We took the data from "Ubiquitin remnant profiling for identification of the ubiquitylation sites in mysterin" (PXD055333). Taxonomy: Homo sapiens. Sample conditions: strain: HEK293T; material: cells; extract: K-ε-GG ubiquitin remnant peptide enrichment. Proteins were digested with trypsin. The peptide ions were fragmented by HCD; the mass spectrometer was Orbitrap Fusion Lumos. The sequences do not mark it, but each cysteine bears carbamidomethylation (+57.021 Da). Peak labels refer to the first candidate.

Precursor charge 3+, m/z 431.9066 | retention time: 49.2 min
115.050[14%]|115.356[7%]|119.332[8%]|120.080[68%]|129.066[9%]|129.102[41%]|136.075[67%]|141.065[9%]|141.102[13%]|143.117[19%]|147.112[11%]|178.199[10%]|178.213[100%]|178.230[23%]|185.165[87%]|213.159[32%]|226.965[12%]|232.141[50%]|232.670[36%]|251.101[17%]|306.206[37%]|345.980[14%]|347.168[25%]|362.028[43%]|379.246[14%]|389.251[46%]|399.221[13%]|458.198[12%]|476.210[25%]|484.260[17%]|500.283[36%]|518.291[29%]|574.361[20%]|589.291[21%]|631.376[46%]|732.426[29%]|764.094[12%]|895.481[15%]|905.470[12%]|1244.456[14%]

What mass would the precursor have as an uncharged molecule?
Multiplying (m/z − 1.00728) by 3 gives a neutral mass of 1292.698 Da.

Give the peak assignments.
y1 at 147.112 | y2 at 389.251 | y3 at 518.291 | y4 at 631.376 | y5 at 732.426 | y6 at 895.481 | b2 at 213.159 | b4 at 399.221 | b8 at 905.470 | y1-H2O at 129.102 | y3-H2O at 500.283 | a2 at 185.165 | imm Y at 136.075

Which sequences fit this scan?
#1 LVADYTLEK[GG]K [99%]

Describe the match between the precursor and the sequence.
The error is +0.3 ppm relative to the theoretical m/z of 431.9065.